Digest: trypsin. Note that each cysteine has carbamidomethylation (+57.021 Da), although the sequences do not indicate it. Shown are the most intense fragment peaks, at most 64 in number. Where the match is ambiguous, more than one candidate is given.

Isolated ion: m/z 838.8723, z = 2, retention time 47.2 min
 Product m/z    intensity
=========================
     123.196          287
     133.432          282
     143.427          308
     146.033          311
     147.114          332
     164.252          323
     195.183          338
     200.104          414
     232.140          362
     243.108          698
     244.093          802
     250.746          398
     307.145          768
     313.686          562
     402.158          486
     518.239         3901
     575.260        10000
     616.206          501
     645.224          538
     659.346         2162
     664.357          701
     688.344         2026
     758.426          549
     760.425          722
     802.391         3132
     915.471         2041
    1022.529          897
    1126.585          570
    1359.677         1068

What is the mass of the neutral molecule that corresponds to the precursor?
Multiplying (m/z − 1.00728) by 2 gives a neutral mass of 1675.730 Da.

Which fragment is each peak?
y1 +K 147.114, y2 +C 307.145, y4 +PN 518.239, y5 +G 575.260, y6 +I 688.344, y7 +N 802.391, y8 +L 915.471, b3 +GDA 244.093, b6-H2O 616.206, internal-AQ 200.104

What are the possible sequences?
GDAQDM[Oxidation]QLNIGPNCK
Estimated probability: 0.99